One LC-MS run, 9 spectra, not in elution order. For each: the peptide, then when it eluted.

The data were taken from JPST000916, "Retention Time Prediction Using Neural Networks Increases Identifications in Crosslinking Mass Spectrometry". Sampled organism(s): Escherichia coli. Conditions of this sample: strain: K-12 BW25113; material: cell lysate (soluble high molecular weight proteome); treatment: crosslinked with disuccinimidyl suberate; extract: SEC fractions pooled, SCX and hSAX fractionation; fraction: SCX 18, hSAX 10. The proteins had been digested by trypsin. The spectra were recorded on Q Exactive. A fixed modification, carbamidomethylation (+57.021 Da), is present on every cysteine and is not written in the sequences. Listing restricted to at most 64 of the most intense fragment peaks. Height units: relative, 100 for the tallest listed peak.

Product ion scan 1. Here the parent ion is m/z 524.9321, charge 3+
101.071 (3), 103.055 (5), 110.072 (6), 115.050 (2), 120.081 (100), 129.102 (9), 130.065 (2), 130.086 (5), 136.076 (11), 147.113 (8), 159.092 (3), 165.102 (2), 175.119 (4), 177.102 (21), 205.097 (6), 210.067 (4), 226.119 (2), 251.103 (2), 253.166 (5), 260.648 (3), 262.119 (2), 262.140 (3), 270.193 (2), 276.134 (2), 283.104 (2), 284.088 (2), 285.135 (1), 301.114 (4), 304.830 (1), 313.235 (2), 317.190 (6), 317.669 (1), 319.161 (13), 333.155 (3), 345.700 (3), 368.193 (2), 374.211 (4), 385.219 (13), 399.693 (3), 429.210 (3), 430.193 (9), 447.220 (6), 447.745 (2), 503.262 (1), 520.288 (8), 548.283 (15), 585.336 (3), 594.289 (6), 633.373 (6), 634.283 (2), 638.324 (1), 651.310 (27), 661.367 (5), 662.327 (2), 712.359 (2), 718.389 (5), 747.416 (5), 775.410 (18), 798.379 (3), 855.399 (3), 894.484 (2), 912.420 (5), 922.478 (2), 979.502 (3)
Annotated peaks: y1 +K = 147.113 | y2 +D = 262.140 | y3 +G = 319.161 | y4 +Q = 447.220 | y5 +F = 594.289 | y6 +G = 651.310 | y7 +F = 798.379 | y7++ = 399.693 | y8 +G = 855.399 | y9 +G = 912.420 | b2 +LR = 270.193 | b3 +D = 385.219 | b4 +Y = 548.283 | b5 +L = 661.367 | b6 +G = 718.389 | b7 +G = 775.410 | b8 +F = 922.478 | b9 +G = 979.502 | y1-H2O = 129.102 | y1-NH3 = 130.086 | y4-H2O = 429.210 | y4-NH3 = 430.193 | y6-NH3 = 634.283 | b2-NH3 = 253.166 | b3-NH3 = 368.193 | a4 = 520.288 | a5 = 633.373 | a7 = 747.416 | a8 = 894.484 | int(GG) = 115.050 | int(GF-CO) = 177.102 | int(GF) = 205.097 | int(GGF) = 262.119 | int(FQ) = 276.134 | int(QGD) = 301.114 | int(GFQ) = 333.155 | imm Q = 101.071 | imm F = 120.081 | imm Y = 136.076
Peptide: LRDYLGGFGFQGDK
Probability correct: 99%
Retention time: 43.9 min

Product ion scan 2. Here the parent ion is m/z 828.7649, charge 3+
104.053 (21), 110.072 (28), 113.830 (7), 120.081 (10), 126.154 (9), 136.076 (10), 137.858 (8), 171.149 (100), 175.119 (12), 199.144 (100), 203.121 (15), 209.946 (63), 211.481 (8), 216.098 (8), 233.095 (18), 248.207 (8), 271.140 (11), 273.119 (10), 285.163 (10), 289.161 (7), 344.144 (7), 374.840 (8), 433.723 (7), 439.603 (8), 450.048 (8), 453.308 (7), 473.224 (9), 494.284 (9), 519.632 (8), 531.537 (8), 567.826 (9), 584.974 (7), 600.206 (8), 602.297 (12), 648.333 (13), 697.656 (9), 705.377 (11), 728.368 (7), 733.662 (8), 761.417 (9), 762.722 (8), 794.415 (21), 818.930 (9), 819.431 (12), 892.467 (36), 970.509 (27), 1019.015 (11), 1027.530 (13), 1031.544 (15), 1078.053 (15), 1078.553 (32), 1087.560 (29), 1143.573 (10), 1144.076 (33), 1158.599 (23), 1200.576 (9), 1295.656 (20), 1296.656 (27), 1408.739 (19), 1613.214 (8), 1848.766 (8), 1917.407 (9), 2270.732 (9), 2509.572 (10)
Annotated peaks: y1 +R = 175.119 | y7 = 794.415 | y10 +GHV = 1087.560 | y11 +A = 1158.599 | y12 +H = 1295.656 | y12++ = 648.333 | y13 +L = 1408.739 | y14++ +I = 761.417 | y15++ +D = 818.930 | y16++ +F = 892.467 | y18++ +GV = 970.509 | y20++ +TN = 1078.053 | y21++ +M = 1143.573 | y21+++ = 762.722 | b2 +VV = 199.144 | b6 = 602.297 | b19++ = 1027.530 | b19-NH3++ = 1019.015 | a2 = 171.149 | int(TN) = 216.098 | int(MT) = 233.095 | int(NGV) = 271.140 | int(TNG) = 273.119 | imm M = 104.053 | imm H = 110.072 | imm F = 120.081 | imm Y = 136.076 | y15++ 13C = 819.431 | y20++ 13C = 1078.553 | y12 13C = 1296.656
Peptide: VVMTNGVFDILHAGHVSYLANAR
Probability correct: 99%
Retention time: 54.9 min

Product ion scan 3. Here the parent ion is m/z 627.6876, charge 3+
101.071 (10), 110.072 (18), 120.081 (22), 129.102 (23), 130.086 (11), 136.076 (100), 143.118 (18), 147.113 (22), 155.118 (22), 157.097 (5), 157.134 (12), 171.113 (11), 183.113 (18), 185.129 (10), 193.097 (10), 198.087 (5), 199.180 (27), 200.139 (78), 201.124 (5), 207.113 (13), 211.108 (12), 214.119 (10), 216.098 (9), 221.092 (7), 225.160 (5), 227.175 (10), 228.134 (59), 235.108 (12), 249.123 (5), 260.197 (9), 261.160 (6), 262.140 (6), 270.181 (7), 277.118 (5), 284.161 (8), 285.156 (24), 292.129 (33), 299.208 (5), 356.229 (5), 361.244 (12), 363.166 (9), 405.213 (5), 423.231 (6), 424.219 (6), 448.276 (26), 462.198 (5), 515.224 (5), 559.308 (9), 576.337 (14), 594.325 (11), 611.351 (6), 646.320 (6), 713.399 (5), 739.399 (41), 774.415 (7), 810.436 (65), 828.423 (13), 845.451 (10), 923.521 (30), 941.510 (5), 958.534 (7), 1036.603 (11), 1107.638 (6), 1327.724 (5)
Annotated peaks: y1 +K = 147.113 | y2 +L = 260.197 | y3 +T = 361.244 | y4 +S = 448.276 | y5 +Q = 576.337 | y6 +Y = 739.399 | y7 +A = 810.436 | y8 +I = 923.521 | y9 +L = 1036.603 | y10 +A = 1107.638 | y12 +GY = 1327.724 | b2 +NL = 228.134 | b3 +G = 285.156 | b7 = 611.351 | b8 +Y = 774.415 | b9 +A = 845.451 | b10 +L = 958.534 | y1-H2O = 129.102 | y1-NH3 = 130.086 | y5-NH3 = 559.308 | b2-NH3 = 211.108 | b5-H2O = 423.231 | b5-NH3 = 424.219 | b7-NH3 = 594.325 | b9-NH3 = 828.423 | b10-NH3 = 941.510 | a2 = 200.139 | int(LG-CO) = 143.118 | int(GV) = 157.097 | int(AL-CO) = 157.134 | int(LG) = 171.113 | int(AL) = 185.129 | int(GY-CO) = 193.097 | int(QS-H2O) = 198.087 | int(LI-CO) = 199.180 | int(YA-CO) = 207.113 | int(GVG) = 214.119 | int(QS) = 216.098 | int(GY) = 221.092 | int(LI) = 227.175 | int(YA) = 235.108 | int(LGV) = 270.181 | int(YQ) = 292.129 | int(AYQ) = 363.166 | int(IGYA) = 405.213 | imm Q = 101.071 | imm Y = 136.076
Peptide: NLGVGIGYALIAYQSTLK
Probability correct: 99%
Retention time: 70.2 min

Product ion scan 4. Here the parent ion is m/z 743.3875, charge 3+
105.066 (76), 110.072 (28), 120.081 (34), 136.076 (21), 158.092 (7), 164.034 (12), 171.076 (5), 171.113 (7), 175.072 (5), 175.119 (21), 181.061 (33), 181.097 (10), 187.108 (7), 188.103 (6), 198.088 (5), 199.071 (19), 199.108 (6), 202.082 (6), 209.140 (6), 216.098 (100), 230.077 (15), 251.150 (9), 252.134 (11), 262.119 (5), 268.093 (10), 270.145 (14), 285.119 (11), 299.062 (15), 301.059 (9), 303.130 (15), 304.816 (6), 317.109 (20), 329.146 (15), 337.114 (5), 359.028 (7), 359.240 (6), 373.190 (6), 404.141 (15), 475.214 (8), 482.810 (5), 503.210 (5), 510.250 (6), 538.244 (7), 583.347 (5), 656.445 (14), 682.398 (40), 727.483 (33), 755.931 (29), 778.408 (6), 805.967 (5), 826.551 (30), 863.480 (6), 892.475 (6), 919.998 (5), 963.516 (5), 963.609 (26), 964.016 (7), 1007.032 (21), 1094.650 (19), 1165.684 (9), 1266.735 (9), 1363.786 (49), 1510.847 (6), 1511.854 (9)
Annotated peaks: y1 +R = 175.119 | y3 +AL = 359.240 | y6 +ALL = 656.445 | y7 +A = 727.483 | y8 +V = 826.551 | y9 +H = 963.609 | y10 +M = 1094.650 | y11 +A = 1165.684 | y11++ = 583.347 | y12 +T = 1266.735 | y13 +P = 1363.786 | y13++ = 682.398 | y14 +F = 1510.847 | y14++ = 755.931 | y17++ +NDV = 919.998 | y18++ +S = 963.516 | y19++ +S = 1007.032 | b2 +SQ = 216.098 | b3 +S = 303.130 | y1-NH3 = 158.092 | b2-H2O = 198.088 | b2-NH3 = 199.071 | b3-H2O = 285.119 | a2 = 188.103 | int(VA) = 171.113 | int(SS) = 175.072 | int(PT-H2O) = 181.097 | int(PT) = 199.108 | int(SN) = 202.082 | int(ND) = 230.077 | int(PTA-H2O) = 252.134 | int(PTA) = 270.145 | int(SND) = 317.109 | int(NDV) = 329.146 | int(SSND) = 404.141 | int(PTAMH) = 538.244 | imm H = 110.072 | imm F = 120.081 | y18++ 13C = 964.016 | y14 13C = 1511.854
Peptide: SQSSNDVFPTAMHVAALLALR
Probability correct: 99%
Retention time: 68.5 min

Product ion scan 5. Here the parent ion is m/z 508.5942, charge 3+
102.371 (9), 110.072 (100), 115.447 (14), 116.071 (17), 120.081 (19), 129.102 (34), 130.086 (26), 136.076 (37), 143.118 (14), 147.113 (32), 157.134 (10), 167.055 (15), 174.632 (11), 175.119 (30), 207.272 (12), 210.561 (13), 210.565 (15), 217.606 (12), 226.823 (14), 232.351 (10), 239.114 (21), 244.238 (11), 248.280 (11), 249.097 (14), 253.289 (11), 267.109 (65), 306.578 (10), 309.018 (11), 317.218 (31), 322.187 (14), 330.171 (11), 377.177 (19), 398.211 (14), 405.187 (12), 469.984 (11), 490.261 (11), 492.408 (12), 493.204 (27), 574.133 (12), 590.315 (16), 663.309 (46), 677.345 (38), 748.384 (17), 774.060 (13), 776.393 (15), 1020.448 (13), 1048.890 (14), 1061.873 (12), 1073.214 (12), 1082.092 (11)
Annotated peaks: y1 +K = 147.113 | y3 +GL = 317.218 | y6 +GTD = 590.315 | y7 +S = 677.345 | y8 +A = 748.384 | b2 +HE = 267.109 | b4 +PE = 493.204 | b6 +LG = 663.309 | b7 +L = 776.393 | y1-H2O = 129.102 | y1-NH3 = 130.086 | y7-H2O++ = 330.171 | b2-H2O = 249.097 | a2 = 239.114 | imm H = 110.072
Peptide: HEPELGLASGTDGLK
Probability correct: 99%
Retention time: 32.7 min

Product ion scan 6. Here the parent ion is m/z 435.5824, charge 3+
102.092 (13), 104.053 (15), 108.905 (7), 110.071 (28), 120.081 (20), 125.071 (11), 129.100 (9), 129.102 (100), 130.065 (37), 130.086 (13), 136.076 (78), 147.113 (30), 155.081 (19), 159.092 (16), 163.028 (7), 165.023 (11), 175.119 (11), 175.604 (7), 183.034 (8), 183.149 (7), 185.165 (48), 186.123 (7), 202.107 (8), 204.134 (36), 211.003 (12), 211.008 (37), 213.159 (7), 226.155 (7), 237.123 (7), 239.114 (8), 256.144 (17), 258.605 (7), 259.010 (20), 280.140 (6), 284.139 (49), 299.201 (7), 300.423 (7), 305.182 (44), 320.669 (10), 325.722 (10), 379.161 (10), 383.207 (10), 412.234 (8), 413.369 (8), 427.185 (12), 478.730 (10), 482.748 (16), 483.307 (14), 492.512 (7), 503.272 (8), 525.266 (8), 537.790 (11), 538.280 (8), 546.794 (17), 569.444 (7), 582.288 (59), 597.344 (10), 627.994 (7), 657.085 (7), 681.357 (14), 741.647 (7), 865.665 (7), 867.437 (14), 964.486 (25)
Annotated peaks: y1 +K = 147.113 | y2 +G = 204.134 | y3 +T = 305.182 | y5 +GY = 525.266 | y6 +G = 582.288 | y7 +V = 681.357 | y8 +W = 867.437 | y9 +P = 964.486 | y9++ = 482.748 | y10++ +K = 546.794 | b2 +LV = 213.159 | y1-H2O = 129.102 | y1-NH3 = 130.086 | y2-H2O = 186.123 | y10-H2O++ = 537.790 | y10-NH3++ = 538.280 | a2 = 185.165 | int(KP) = 226.155 | int(PW-CO) = 256.144 | int(PW) = 284.139 | int(GGYT) = 379.161 | int(PWV) = 383.207 | int(KPW) = 412.234 | imm Y = 136.076 | imm W = 159.092
Peptide: LVKPWVGGYTGK
Probability correct: 99%
Retention time: 29.3 min

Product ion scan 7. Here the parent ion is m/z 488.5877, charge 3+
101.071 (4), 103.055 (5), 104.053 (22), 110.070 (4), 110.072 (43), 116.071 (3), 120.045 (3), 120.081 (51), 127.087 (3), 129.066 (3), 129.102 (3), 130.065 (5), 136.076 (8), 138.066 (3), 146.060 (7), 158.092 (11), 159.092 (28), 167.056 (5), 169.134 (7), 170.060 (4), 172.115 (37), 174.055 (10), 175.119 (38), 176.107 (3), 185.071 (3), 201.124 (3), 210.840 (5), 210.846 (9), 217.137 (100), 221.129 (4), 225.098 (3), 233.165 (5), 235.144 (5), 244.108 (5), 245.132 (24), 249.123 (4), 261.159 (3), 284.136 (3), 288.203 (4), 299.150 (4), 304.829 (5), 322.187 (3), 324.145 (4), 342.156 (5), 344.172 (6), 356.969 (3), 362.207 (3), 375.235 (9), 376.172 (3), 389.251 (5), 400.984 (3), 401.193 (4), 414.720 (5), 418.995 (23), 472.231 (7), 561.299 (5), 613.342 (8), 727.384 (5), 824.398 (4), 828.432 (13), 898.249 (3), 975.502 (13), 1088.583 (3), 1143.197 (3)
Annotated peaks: y1 +R = 175.119 | y2 +I = 288.203 | y3 +T = 389.251 | y5 +SH = 613.342 | y6 +N = 727.384 | y7 +T = 828.432 | y7++ = 414.720 | y8 +F = 975.502 | y9 +L = 1088.583 | b2 +MI = 245.132 | b3 +M = 376.172 | y1-NH3 = 158.092 | a2 = 217.137 | int(FT-CO) = 221.129 | int(SH) = 225.098 | int(LF-CO) = 233.165 | int(FT) = 249.123 | int(LF) = 261.159 | int(LFT) = 362.207 | imm M = 104.053 | imm H = 110.072 | imm F = 120.081
Peptide: MIMLFTNSHTIR
Probability correct: 99%
Retention time: 40.3 min

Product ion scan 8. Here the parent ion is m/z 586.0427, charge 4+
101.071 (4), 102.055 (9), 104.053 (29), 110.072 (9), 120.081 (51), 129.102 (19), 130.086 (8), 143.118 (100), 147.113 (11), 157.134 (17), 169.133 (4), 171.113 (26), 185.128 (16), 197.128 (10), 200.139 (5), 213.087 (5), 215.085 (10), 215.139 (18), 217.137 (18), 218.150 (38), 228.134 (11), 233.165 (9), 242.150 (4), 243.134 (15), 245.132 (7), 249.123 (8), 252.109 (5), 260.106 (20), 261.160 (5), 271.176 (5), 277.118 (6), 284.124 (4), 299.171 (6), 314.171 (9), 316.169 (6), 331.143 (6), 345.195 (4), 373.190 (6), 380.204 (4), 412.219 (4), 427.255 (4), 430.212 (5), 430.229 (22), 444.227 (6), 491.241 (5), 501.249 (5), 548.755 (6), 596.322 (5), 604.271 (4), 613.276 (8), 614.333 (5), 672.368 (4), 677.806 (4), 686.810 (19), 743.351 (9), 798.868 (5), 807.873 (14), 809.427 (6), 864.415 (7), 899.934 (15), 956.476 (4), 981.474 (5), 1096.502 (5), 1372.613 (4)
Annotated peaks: y1 +K = 147.113 | y2 +A = 218.150 | y4 +PD = 430.229 | y6 +NK = 672.368 | y7 +H = 809.427 | y9 +GD = 981.474 | y9++ = 491.241 | y10 +D = 1096.502 | y10++ = 548.755 | y11++ +E = 613.276 | y12 +F = 1372.613 | y12++ = 686.810 | y13++ +L = 743.351 | y14++ +E = 807.873 | y15++ +I = 864.415 | y16++ +A = 899.934 | b2 +GL = 171.113 | b3 +G = 228.134 | b4 +A = 299.171 | b5 +M = 430.212 | b7 +IA = 614.333 | y1-H2O = 129.102 | y1-NH3 = 130.086 | y4-H2O = 412.219 | y11-H2O++ = 604.271 | y12-H2O++ = 677.806 | y14-H2O++ = 798.868 | b7-H2O = 596.322 | a2 = 143.118 | a3 = 200.139 | a4 = 271.176 | int(IA-CO) = 157.134 | int(IA) = 185.128 | int(PD) = 213.087 | int(IE-CO) = 215.139 | int(MI-CO) = 217.137 | int(LF-CO) = 233.165 | int(LGA) = 242.150 | int(IE) = 243.134 | int(MI) = 245.132 | int(FE-CO) = 249.123 | int(HN) = 252.109 | int(GAM) = 260.106 | int(LF) = 261.160 | int(FE) = 277.118 | int(PDA) = 284.124 | int(AIE) = 314.171 | int(AMI) = 316.169 | int(LGAM) = 373.190 | int(HNK) = 380.204 | int(IAIE) = 427.255 | imm E = 102.055 | imm M = 104.053 | imm H = 110.072 | imm F = 120.081
Peptide: GLGAMIAIELFEDGDHNKPDAK
Probability correct: 99%
Retention time: 57.4 min

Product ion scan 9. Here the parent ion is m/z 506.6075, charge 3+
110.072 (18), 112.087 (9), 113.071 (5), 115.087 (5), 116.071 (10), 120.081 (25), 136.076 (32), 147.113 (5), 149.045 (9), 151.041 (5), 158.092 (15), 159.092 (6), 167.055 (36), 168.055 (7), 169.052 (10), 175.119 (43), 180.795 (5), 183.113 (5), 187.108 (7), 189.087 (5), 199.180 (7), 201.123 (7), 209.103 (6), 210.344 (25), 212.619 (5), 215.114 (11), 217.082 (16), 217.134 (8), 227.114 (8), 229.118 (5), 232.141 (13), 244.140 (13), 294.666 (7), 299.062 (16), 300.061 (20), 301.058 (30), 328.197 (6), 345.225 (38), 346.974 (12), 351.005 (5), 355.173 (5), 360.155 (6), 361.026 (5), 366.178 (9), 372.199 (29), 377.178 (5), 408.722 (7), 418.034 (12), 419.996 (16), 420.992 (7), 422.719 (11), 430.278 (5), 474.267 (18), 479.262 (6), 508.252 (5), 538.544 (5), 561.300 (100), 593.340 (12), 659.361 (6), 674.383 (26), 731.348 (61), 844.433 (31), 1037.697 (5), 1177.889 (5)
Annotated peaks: y1 +R = 175.119 | y2 +G = 232.141 | y3 +I = 345.225 | y4 +E = 474.267 | y5 +S = 561.300 | y6 +L = 674.383 | b2 +SR = 244.140 | b3 +Q = 372.199 | b6 +PFD = 731.348 | b6++ = 366.178 | b7 +L = 844.433 | b7++ = 422.719 | b8++ +L = 479.262 | y1-NH3 = 158.092 | y2-NH3 = 215.114 | y3-NH3 = 328.197 | b2-NH3 = 227.114 | b3-NH3 = 355.173 | int(LS-H2O) = 183.113 | int(SE-CO) = 189.087 | int(LS) = 201.123 | int(SE) = 217.082 | int(DL) = 229.118 | int(PFD) = 360.155 | imm R-NH3 = 112.087 | imm F = 120.081
Peptide: SRQPFDLLSEIGR
Probability correct: 99%
Retention time: 52.7 min